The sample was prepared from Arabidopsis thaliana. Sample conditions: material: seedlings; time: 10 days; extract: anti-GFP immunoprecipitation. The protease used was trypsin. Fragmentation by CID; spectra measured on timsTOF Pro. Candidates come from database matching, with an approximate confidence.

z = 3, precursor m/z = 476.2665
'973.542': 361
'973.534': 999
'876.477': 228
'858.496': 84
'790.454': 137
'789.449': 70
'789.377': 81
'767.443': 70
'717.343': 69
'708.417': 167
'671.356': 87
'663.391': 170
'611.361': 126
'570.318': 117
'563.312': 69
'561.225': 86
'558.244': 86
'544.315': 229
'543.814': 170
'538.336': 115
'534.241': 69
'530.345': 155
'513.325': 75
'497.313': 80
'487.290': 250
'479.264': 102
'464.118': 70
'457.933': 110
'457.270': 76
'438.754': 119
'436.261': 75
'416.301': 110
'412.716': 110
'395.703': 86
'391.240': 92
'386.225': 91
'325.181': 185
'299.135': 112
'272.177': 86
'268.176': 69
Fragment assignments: 416.30 = y3, 436.26 = b5-H2O, 513.33 = y4-NH3, 530.35 = y4, 543.81 = y9++, 544.32 = y9++ M+1, 789.45 = y6, 876.48 = y7, 973.53 = y8
Putative peptide: GPVSLPSQMNLKR
Confidence: 99%
Close rivals: none found
Monoisotopic mass: 1425.7762 Da; Precursor error: +1.0 ppm; Explained intensity: 37%; Residues the ladder does not order: G1-S4, Q8-M9, L11-R13